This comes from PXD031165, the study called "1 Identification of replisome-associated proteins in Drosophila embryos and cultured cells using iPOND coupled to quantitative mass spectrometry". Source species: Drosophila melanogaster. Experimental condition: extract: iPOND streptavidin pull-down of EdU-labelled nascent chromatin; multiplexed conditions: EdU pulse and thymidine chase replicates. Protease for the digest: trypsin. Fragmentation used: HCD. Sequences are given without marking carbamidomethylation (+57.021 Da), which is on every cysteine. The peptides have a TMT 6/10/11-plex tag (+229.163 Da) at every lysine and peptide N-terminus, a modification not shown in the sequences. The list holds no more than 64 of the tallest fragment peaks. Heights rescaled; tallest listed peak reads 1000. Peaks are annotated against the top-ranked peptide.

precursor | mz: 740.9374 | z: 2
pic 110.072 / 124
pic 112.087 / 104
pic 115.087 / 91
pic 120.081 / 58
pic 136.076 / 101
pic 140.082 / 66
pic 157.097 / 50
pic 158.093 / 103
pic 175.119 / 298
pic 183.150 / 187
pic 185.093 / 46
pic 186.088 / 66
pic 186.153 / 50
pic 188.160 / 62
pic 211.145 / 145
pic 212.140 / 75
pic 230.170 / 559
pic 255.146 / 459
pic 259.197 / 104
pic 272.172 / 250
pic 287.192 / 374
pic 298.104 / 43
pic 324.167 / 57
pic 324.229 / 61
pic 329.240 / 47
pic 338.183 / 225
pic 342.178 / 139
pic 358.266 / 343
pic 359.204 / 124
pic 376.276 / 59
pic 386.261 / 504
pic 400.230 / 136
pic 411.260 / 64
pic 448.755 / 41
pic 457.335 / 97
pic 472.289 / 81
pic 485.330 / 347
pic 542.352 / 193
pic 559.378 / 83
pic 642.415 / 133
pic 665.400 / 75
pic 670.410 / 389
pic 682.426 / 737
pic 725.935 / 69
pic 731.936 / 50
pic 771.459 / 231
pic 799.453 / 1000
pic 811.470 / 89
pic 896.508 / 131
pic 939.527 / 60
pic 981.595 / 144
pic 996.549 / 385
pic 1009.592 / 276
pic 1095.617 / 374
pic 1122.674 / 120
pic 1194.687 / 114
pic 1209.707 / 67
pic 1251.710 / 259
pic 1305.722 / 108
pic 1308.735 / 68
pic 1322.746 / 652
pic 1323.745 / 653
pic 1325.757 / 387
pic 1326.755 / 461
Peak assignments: b6 at 799.453 | y6 at 682.426 | whole tag at 230.170 | b2 at 386.261 | y2-NH3 at 255.146 | b5 at 670.410 | y9 at 996.549 | b1 at 287.192 | y10 at 1095.617 | b3 at 485.330 | a2 at 358.266 | y1 at 175.119 | b8 at 1009.592 | y2 at 272.172 | a6 at 771.459 | b4 at 542.352 | int(PI-CO) at 183.150 | int(PI) at 211.145 | a8 at 981.595 | y3-NH3 at 342.178 | a5 at 642.415 | b7 at 896.508 | y3 at 359.204 | b9 at 1122.674 | y11 at 1194.687 | Imm-R-NH3 at 112.087 | a1 at 259.197 | y1-NH3 at 158.093 | a3 at 457.335 | y7 at 811.470 | y4 at 472.289 | y6-NH3 at 665.400 | b10 at 1209.707 | int(GQ) at 186.088 | int(PILS) at 411.260 | int(PIL) at 324.229 | y8 at 939.527 | int(VG) at 157.097 | p-H2O++ at 731.936 | int(SP) at 185.093
Assignment: GVVGQEPILSPR
Certainty: 0.99
Calculated mass: 1479.8612 Da
Backbone bonds with an ion: 11 of 11
Observed mass: 1479.860 Da